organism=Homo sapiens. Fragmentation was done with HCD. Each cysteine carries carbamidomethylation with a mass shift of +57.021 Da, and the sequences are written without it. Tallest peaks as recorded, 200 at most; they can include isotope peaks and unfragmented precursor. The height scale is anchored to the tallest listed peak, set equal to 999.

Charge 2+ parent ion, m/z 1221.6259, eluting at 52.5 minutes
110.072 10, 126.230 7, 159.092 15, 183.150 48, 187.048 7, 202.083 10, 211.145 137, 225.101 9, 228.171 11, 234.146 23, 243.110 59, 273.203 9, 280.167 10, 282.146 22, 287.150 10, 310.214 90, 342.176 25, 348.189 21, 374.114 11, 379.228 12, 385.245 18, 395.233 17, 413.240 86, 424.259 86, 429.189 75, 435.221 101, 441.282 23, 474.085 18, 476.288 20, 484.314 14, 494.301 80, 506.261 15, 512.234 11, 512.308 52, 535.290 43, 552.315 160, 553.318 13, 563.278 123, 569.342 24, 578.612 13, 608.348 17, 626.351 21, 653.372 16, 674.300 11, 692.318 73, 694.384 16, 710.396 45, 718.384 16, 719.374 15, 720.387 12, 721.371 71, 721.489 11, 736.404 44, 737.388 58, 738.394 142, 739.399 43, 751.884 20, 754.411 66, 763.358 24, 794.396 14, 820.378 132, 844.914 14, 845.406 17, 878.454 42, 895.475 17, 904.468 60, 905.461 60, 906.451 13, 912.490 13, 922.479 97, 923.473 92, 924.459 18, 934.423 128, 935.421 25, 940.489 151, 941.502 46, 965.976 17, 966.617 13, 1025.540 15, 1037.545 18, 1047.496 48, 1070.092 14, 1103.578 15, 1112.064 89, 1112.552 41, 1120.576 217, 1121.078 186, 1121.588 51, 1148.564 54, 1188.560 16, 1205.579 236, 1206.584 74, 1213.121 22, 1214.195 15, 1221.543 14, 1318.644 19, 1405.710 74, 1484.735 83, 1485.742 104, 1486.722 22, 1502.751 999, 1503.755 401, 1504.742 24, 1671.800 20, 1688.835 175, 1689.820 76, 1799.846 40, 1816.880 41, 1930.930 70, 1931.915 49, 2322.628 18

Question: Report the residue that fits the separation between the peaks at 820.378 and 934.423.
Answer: The gap is 114.045, which matches asparagine (N), residue mass 114.043.

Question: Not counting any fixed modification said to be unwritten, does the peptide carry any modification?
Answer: None.

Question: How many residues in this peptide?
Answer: It has 24 residues.

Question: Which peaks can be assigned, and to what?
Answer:
234.146 y2
348.189 y3
435.221 y4
506.261 y5
563.278 y6
692.318 y7
763.358 y8
820.378 y9
934.423 y10
1047.496 y11
1148.564 y12
1205.579 y13
1318.644 y14
1405.710 y15
1502.751 y16
751.884 y16(2+)
1688.835 y17
844.914 y17(2+)
1816.880 y18
1930.930 y19
965.976 y19(2+)
1120.576 y22(2+)
413.240 b4
512.308 b5
626.351 b6
754.411 b7
940.489 b8
1037.545 b9
674.300 y7-H2O
1188.560 y13-NH3
1484.735 y16-H2O
1485.742 y16-NH3
1671.800 y17-NH3
1799.846 y18-NH3
1112.064 y22-NH3(2+)
282.146 b3-H2O
395.233 b4-H2O
494.301 b5-H2O
608.348 b6-H2O
736.404 b7-H2O
737.388 b7-NH3
922.479 b8-H2O
385.245 a4
484.314 a5
912.490 a8
1213.121 precursor-NH3(2+)
183.150 internal PL-CO
202.083 internal SN
211.145 internal PL
243.110 internal NQ
310.214 internal PLV
342.176 internal VNQ
424.259 internal PLVN
429.189 internal NQW
552.315 internal PLVNQ
738.394 internal PLVNQW
159.092 imm W
553.318 internal PLVNQ isotope
739.399 internal PLVNQW isotope
935.421 y10 isotope
1121.078 y22(2+) isotope
1121.588 y22(2+) 2nd isotope
1206.584 y13 isotope
1503.755 y16 isotope

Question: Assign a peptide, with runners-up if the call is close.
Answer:
1) TTPLVNQWPSLGTLNGAEGASNSK: secure

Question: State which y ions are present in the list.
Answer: y2, y3, y4, y5, y6, y7, y8, y9, y10, y11, y12, y13, y14, y15, y16, y17, y18, y19 and y22.

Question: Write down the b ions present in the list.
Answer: b4, b5, b6, b7, b8 and b9.

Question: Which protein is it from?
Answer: RUN domain-containing protein 3A (RUNDC3A, Q59EK9), residues 337 to 360.

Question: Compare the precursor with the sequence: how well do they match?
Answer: We calculate m/z 1221.6166, so the error is +7.6 ppm.